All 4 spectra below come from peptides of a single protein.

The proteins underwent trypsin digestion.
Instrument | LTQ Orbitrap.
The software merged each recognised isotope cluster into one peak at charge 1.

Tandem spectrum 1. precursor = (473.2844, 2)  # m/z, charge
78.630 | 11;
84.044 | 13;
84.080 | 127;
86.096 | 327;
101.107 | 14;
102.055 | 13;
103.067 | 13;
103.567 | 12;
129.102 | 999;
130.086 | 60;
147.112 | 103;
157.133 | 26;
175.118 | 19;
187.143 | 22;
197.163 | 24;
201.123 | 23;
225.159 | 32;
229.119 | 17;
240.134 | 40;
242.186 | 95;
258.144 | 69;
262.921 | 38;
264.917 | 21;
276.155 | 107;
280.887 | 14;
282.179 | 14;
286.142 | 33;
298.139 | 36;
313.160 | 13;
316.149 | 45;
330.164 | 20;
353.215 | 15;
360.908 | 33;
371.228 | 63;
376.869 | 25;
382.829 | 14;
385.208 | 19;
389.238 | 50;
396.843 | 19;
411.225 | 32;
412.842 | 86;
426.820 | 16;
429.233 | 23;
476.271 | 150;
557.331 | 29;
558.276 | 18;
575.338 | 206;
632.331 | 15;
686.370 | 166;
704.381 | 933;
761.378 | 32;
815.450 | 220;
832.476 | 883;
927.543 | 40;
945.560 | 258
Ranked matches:
1. IKEVSIEK, near certain
Peak assignments: 147.112 is y(1); 276.155 is y(2); 389.238 is y(3); 476.271 is y(4); 575.338 is y(5); 704.381 is y(6); 832.476 is y(7); 242.186 is b(2); 371.228 is b(3); 557.331 is b(5); 129.102 is y(1)-H2O; 130.086 is y(1)-NH3; 258.144 is y(2)-H2O; 686.370 is y(6)-H2O; 815.450 is y(7)-NH3; 225.159 is b(2)-NH3; 353.215 is b(3)-H2O; 945.560 is precursor; 201.123 is int SI; 229.119 is int EV; 298.139 is int EVS-H2O; 316.149 is int EVS; 330.164 is int SIE; 429.233 is int EVSI; 84.044 is imm. E-H2O; 84.080 is imm. K-NH3; 86.096 is imm. L/I; 101.107 is imm. K; 102.055 is imm. E

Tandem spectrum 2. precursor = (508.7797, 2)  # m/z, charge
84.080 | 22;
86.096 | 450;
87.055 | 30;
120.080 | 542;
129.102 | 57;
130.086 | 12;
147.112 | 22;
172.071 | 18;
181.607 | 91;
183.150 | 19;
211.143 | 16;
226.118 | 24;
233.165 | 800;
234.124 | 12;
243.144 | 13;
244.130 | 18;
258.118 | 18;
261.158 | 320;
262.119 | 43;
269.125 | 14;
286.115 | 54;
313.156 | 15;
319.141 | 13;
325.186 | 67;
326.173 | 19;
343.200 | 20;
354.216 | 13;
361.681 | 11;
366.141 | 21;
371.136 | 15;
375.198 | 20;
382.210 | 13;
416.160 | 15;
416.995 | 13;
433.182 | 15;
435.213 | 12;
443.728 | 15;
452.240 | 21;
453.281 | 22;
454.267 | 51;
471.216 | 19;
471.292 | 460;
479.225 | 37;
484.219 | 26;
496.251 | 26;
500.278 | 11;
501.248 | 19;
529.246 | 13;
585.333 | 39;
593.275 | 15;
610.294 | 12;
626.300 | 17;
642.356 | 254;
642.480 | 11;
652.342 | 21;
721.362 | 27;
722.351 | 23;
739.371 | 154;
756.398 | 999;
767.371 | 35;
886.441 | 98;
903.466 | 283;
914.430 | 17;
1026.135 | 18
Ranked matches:
1. LFNGNPLNK, near certain
Peak assignments: 147.112 is y(1); 471.292 is y(4); 585.333 is y(5); 642.356 is y(6); 903.466 is y(8); 452.240 is y(8)++; 261.158 is b(2); 375.198 is b(3); 756.398 is b(7); 129.102 is y(1)-H2O; 130.086 is y(1)-NH3; 243.144 is y(2)-H2O; 244.130 is y(2)-NH3; 453.281 is y(4)-H2O; 454.267 is y(4)-NH3; 886.441 is y(8)-NH3; 443.728 is y(8)-NH3++; 529.246 is b(5)-NH3; 626.300 is b(6)-NH3; 739.371 is b(7)-NH3; 233.165 is a(2); 172.071 is int NG; 183.150 is int PL-CO; 211.143 is int PL; 234.124 is int FN-CO; 262.119 is int FN; 269.125 is int GNP; 286.115 is int NGN; 319.141 is int FNG; 325.186 is int NPL; 382.210 is int GNPL; 433.182 is int FNGN; 84.080 is imm. K-NH3; 86.096 is imm. L/I; 87.055 is imm. N; 120.080 is imm. F

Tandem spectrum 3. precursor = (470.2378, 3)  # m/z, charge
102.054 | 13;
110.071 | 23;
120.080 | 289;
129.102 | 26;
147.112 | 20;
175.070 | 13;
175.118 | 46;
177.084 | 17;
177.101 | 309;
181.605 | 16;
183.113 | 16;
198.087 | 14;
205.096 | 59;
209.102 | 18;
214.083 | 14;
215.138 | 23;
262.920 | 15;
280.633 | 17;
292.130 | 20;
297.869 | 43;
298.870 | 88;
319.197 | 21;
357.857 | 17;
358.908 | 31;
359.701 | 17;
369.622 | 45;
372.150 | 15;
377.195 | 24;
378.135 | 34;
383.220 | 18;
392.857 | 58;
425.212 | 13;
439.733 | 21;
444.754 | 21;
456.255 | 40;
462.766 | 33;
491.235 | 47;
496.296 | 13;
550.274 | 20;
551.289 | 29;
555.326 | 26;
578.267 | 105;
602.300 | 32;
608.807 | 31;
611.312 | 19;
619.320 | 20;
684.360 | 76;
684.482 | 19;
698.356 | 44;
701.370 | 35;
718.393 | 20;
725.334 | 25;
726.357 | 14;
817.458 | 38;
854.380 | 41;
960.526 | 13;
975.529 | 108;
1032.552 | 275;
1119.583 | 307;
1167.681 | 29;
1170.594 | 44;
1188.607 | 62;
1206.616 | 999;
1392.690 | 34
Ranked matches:
1. RGYNSFEVHATK, near certain
Peak assignments: 147.112 is y(1); 319.197 is y(3); 456.255 is y(4); 555.326 is y(5); 684.360 is y(6); 377.195 is b(3); 491.235 is b(4); 578.267 is b(5); 725.334 is b(6); 854.380 is b(7); 129.102 is y(1)-H2O; 280.633 is b(5)-H2O++; 550.274 is a(5); 102.054 is imm. E; 110.071 is imm. H; 120.080 is imm. F

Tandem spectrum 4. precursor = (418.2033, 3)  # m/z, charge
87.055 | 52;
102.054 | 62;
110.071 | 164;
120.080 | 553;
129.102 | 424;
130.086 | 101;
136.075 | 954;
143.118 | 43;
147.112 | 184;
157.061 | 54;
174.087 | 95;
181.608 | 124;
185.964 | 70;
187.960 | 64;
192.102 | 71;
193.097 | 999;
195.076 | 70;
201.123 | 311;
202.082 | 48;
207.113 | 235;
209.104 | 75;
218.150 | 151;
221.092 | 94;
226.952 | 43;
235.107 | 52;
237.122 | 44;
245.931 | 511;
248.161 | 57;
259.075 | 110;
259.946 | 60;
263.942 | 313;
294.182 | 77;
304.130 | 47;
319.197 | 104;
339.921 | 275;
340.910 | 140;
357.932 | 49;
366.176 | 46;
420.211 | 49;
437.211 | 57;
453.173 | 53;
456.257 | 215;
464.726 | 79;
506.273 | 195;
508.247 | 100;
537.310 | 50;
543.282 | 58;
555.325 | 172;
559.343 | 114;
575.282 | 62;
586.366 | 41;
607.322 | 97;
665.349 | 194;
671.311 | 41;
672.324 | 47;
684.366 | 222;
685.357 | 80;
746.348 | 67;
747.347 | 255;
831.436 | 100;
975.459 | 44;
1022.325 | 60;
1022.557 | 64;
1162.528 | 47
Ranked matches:
1. GYNSFEVHATK, near certain
Peak assignments: 147.112 is y(1); 248.161 is y(2); 319.197 is y(3); 456.257 is y(4); 555.325 is y(5); 684.366 is y(6); 831.436 is y(7); 221.092 is b(2); 129.102 is y(1)-H2O; 130.086 is y(1)-NH3; 537.310 is y(5)-H2O; 508.247 is y(9)-NH3++; 193.097 is a(2); 174.087 is int NS-CO; 202.082 is int NS; 207.113 is int SF-CO; 209.104 is int HA; 235.107 is int SF; 366.176 is int EVH; 437.211 is int EVHA; 87.055 is imm. N; 102.054 is imm. E; 110.071 is imm. H; 120.080 is imm. F; 136.075 is imm. Y

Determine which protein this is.
Flagellar filament outer layer protein FlaA, putative (TDE_1409, Q73MU8).

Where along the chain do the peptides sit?
IKEVSIEK (47-54), LFNGNPLNK (76-84), RGYNSFEVHATK (110-121), GYNSFEVHATK (111-121).

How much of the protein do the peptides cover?
The covered part amounts to 29 of 246 residues (12%).